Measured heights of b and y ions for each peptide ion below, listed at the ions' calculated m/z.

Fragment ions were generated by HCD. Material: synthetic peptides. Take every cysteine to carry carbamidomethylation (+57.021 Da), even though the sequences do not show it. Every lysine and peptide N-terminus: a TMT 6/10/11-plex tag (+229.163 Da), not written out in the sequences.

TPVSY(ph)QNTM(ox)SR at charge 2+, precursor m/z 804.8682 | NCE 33
175.119 | 120 <y(1)>
262.151 | 80 <y(2)>
331.218 | 999 <b(1)>
409.186 | 30 <y(3)>
510.234 | 20 <y(4)>
527.339 | 130 <b(3)>
614.371 | 40 <b(4)>
624.277 | 20 <y(5)>
639.763 | 50 <y(10) 2+>
857.401 | 20 <b(5)>
985.459 | 40 <b(6)>
1082.397 | 40 <y(8)>
1099.502 | 30 <b(7)>
1200.550 | 20 <b(8)>
1278.518 | 140 <y(10)>

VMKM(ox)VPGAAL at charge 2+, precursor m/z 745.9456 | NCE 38
132.102 | 106 <y(1)>
203.139 | 213 <y(2)>
274.176 | 21 <y(3)>
329.239 | 680 <b(1)>
331.198 | 42 <y(4)>
428.250 | 999 <y(5)>
460.279 | 276 <b(2)>
527.319 | 64 <y(6)>
532.324 | 659 <b(5) 2+>
580.850 | 21 <b(6) 2+>
609.361 | 446 <b(7) 2+>
644.880 | 489 <b(8) 2+>
680.398 | 234 <b(9) 2+>
817.537 | 383 <b(3)>
964.572 | 128 <b(4)>
1063.641 | 64 <b(5)>
1162.653 | 42 <y(9)>

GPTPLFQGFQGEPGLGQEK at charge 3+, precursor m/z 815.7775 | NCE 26
376.276 | 70 <y(1)>
479.282 | 999 <y(7) 2+>
485.292 | 140 <b(3)>
505.318 | 80 <y(2)>
543.803 | 10 <y(8) 2+>
572.314 | 10 <y(9) 2+>
633.377 | 50 <y(3)>
636.343 | 20 <y(10) 2+>
690.398 | 270 <y(4)>
695.429 | 160 <b(5)>
738.388 | 20 <y(12) 2+>
803.482 | 30 <y(5)>
842.497 | 180 <b(6)>
860.504 | 50 <y(6)>
957.557 | 649 <y(7)>
970.556 | 150 <b(7)>
1027.577 | 90 <b(8)>
1086.599 | 20 <y(8)>
1143.621 | 90 <y(9)>
1174.646 | 100 <b(9)>
1271.679 | 20 <y(10)>
1302.704 | 40 <b(10)>
1488.768 | 120 <b(12)>

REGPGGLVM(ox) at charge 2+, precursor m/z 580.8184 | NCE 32
166.053 | 350 <y(1)>
265.122 | 160 <y(2)>
335.198 | 10 <b(4) 2+>
363.708 | 30 <b(5) 2+>
386.271 | 50 <b(1)>
392.219 | 120 <b(6) 2+>
448.761 | 669 <b(7) 2+>
498.295 | 999 <b(8) 2+>
515.314 | 60 <b(2)>
589.301 | 20 <y(6)>
646.323 | 40 <y(7)>
726.410 | 20 <b(5)>
783.431 | 100 <b(6)>
896.515 | 370 <b(7)>
995.584 | 170 <b(8)>

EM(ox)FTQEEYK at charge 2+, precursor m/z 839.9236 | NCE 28
359.213 | 979 <b(1)>
376.276 | 819 <y(1)>
506.248 | 310 <b(2)>
539.339 | 999 <y(2)>
653.317 | 200 <b(3)>
668.382 | 559 <y(3)>
754.364 | 230 <b(4)>
797.424 | 380 <y(4)>
882.423 | 170 <b(5)>
925.483 | 380 <y(5)>
1011.465 | 180 <b(6)>
1026.531 | 320 <y(6)>
1140.508 | 230 <b(7)>
1173.599 | 220 <y(7)>
1303.571 | 120 <b(8)>
1320.634 | 150 <y(8)>

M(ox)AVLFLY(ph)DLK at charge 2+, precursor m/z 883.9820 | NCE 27
376.276 | 619 <y(1)>
377.206 | 300 <b(1)>
448.243 | 150 <b(2)>
489.360 | 999 <y(2)>
547.311 | 619 <b(3)>
604.387 | 100 <y(3)>
660.395 | 490 <b(4)>
807.464 | 230 <b(5)>
847.416 | 180 <y(4)>
920.548 | 100 <b(6)>
960.500 | 220 <y(5)>
1107.569 | 480 <y(6)>
1220.653 | 579 <y(7)>
1278.604 | 410 <b(8)>
1319.721 | 110 <y(8)>
1390.758 | 120 <y(9)>

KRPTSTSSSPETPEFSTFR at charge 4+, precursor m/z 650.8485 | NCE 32
175.119 | 60 <y(1)>
322.187 | 20 <y(2)>
406.252 | 10 <b(7) 3+>
423.235 | 40 <y(3)>
435.263 | 40 <b(8) 3+>
442.219 | 509 <y(7) 2+>
464.273 | 170 <b(9) 3+>
492.743 | 90 <y(8) 2+>
496.624 | 20 <b(10) 3+>
510.267 | 160 <y(4)>
539.638 | 260 <b(11) 3+>
565.358 | 10 <b(6) 2+>
573.321 | 80 <b(12) 3+>
605.791 | 30 <y(10) 2+>
608.874 | 40 <b(7) 2+>
652.390 | 160 <b(8) 2+>
657.336 | 410 <y(5)>
695.906 | 979 <b(9) 2+>
744.433 | 20 <b(10) 2+>
786.378 | 250 <y(6)>
808.954 | 999 <b(11) 2+>
859.478 | 460 <b(12) 2+>
883.431 | 909 <y(7)>
972.526 | 40 <b(14) 2+>
984.479 | 130 <y(8)>
1113.521 | 40 <y(9)>
1210.574 | 20 <y(10)>

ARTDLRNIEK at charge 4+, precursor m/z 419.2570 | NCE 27
337.195 | 874 <b(4) 2+>
352.875 | 125 <b(7) 3+>
376.276 | 624 <y(1)>
501.319 | 999 <y(6) 2+>
505.318 | 375 <y(2)>

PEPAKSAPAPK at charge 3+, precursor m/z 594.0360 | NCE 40
376.276 | 400 <y(1)>
456.266 | 460 <b(2)>
473.328 | 999 <y(2)>
491.310 | 90 <b(5) 2+>
534.826 | 320 <b(6) 2+>
544.366 | 90 <y(3)>
570.345 | 360 <b(7) 2+>
641.418 | 490 <y(4)>
654.390 | 170 <b(9) 2+>
662.921 | 509 <y(9) 2+>
712.456 | 150 <y(5)>
799.488 | 130 <y(6)>

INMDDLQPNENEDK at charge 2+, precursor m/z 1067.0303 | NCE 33
343.254 | 318 <b(1)>
376.276 | 999 <y(1)>
457.297 | 227 <b(2)>
491.303 | 182 <y(2)>
588.338 | 91 <b(3)>
620.345 | 91 <y(3)>
703.365 | 454 <b(4)>
734.388 | 227 <y(4)>
818.392 | 908 <b(5)>
863.431 | 91 <y(5)>
931.476 | 409 <b(6)>
977.474 | 45 <y(6)>
1059.534 | 818 <b(7)>
1074.526 | 999 <y(7)>
1202.585 | 91 <y(8)>
1315.669 | 182 <y(9)>
1430.696 | 91 <y(10)>

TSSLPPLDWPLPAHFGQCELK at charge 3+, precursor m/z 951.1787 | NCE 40
331.218 | 90 <b(1)>
376.276 | 460 <y(1)>
418.250 | 140 <b(2)>
489.360 | 220 <y(2)>
505.282 | 679 <b(3)>
618.366 | 999 <b(4)>
624.324 | 60 <y(8) 2+>
708.369 | 40 <y(10) 2+>
715.419 | 90 <b(5)>
778.433 | 140 <y(4)>
906.492 | 50 <y(5)>
925.556 | 40 <b(7)>
963.513 | 240 <y(6)>
1040.583 | 320 <b(8)>
1110.582 | 170 <y(7)>
1226.662 | 40 <b(9)>
1247.640 | 50 <y(8)>
1318.677 | 20 <y(9)>
1415.730 | 50 <y(10)>

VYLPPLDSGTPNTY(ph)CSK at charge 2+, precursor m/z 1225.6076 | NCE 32
329.239 | 230 <b(1)>
376.276 | 60 <y(1)>
463.308 | 40 <y(2)>
492.302 | 559 <b(2)>
605.386 | 999 <b(3)>
623.338 | 40 <y(3)>
702.439 | 40 <b(4)>
866.368 | 30 <y(4)>
912.576 | 20 <b(6)>
923.418 | 200 <y(14) 2+>
967.416 | 20 <y(5)>
1027.603 | 100 <b(7)>
1081.459 | 10 <y(6)>
1114.635 | 10 <b(8)>
1178.511 | 160 <y(7)>
1272.704 | 40 <b(10)>
1279.559 | 20 <y(8)>
1336.581 | 20 <y(9)>
1423.613 | 100 <y(10)>
1538.640 | 20 <y(11)>
1651.724 | 20 <y(12)>
1827.877 | 30 <b(14)>
1845.829 | 120 <y(14)>

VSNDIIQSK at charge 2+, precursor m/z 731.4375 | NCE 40
329.239 | 320 <b(1)>
376.276 | 230 <y(1)>
416.271 | 80 <b(2)>
463.308 | 260 <y(2)>
530.314 | 80 <b(3)>
591.366 | 240 <y(3)>
645.341 | 999 <b(4)>
704.450 | 160 <y(4)>
758.425 | 300 <b(5)>
817.534 | 80 <y(5)>
871.509 | 120 <b(6)>
932.561 | 20 <y(6)>
999.567 | 60 <b(7)>
1133.636 | 50 <y(8)>

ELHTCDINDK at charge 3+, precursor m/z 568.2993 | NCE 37
305.182 | 400 <b(3) 2+>
355.705 | 290 <b(4) 2+>
359.213 | 250 <b(1)>
376.276 | 519 <y(1)>
435.721 | 120 <b(5) 2+>
472.297 | 559 <b(2)>
491.303 | 310 <y(2)>
493.234 | 999 <b(6) 2+>
549.776 | 40 <b(7) 2+>
605.346 | 769 <y(3)>
606.798 | 20 <b(8) 2+>
609.356 | 380 <b(3)>
664.311 | 30 <b(9) 2+>
710.403 | 70 <b(4)>
718.430 | 230 <y(4)>
833.457 | 190 <y(5)>
985.461 | 90 <b(6)>
993.487 | 100 <y(6)>
1094.535 | 40 <y(7)>